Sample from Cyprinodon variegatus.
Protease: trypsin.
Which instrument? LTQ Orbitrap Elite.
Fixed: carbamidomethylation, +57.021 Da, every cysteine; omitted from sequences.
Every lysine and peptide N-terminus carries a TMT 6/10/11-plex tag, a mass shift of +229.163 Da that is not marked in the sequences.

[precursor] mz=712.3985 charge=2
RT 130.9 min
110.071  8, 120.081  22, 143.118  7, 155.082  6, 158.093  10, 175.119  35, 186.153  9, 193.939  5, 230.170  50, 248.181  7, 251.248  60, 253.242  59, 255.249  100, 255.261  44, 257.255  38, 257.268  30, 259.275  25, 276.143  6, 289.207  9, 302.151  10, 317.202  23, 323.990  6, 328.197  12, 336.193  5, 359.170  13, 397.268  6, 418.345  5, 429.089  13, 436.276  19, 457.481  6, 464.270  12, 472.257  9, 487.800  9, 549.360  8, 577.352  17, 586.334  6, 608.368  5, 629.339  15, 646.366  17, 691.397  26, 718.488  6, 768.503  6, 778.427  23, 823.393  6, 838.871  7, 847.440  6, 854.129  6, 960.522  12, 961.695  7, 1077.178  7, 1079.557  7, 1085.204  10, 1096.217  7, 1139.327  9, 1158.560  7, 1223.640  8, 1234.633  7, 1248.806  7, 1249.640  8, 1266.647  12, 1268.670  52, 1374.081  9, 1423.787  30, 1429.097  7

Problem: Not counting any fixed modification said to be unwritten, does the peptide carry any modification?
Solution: No.

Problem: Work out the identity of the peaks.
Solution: {"y_1 +R": 175.119, "y_6": 646.366, "y_8 +NS": 847.440, "y_9 +L": 960.522, "b_1 +S": 317.202, "b_2 +F": 464.270, "b_3 +L": 577.352, "b_4 +N": 691.397, "b_5 +S": 778.427, "y_1-NH3": 158.093, "y_3-NH3": 328.197, "y_6-NH3": 629.339, "y_9-NH3++": 472.257, "a_1": 289.207, "a_2": 436.276, "a_3": 549.360, "prec": 1423.787, "internal PGF": 302.151, "internal PGFG": 359.170, "Imm-F": 120.081, "whole tag": 230.170}

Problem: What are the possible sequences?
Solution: {"SFLNSPGFGLR": 0.99}

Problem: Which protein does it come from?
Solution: Acyl-coenzyme A diphosphatase NUDT19 (A0A3Q2E2P2), residues 87 to 97.

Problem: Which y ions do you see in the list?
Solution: y1, y6, y8 and y9.